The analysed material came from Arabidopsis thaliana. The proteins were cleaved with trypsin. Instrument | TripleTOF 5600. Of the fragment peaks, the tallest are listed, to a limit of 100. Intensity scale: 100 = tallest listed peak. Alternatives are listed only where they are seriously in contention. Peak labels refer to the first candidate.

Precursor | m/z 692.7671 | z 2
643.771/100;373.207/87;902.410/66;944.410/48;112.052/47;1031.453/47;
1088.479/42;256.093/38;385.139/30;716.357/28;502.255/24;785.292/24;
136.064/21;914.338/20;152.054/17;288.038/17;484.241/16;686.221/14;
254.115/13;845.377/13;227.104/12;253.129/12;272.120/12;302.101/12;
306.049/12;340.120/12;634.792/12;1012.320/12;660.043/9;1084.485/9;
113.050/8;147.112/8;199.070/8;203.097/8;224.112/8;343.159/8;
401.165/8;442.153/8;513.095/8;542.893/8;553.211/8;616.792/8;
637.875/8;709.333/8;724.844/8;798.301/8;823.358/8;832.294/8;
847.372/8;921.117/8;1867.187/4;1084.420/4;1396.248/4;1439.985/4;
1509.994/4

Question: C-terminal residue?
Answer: It is lysine (K).

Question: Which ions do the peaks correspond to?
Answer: 147.112 y1; 199.070 b2-H3PO4; 227.104 int(EP); 256.093 b3-H3PO4; 302.101 int(GED); 373.207 y3; 385.139 b4-H3PO4; 401.165 int(GEDV); 442.153 b5-H3PO4; 484.241 y4-H2O; 502.255 y4; 643.771 parent-H3PO4^2+; 686.221 b7-H3PO4; 716.357 y6; 785.292 b8-H3PO4; 845.377 y7; 902.410 y8; 914.338 b9-H3PO4; 1012.320 b9; 1031.453 y9; 1088.479 y10

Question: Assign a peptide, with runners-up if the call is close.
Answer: S[Phospho]EGEGEDVEPEK
Conf.: 90%
Other possibilities: n/a

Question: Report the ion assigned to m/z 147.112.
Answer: Peak m/z 147.112 -> y1: the last residue (K), charge 1+.

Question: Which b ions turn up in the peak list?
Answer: b9.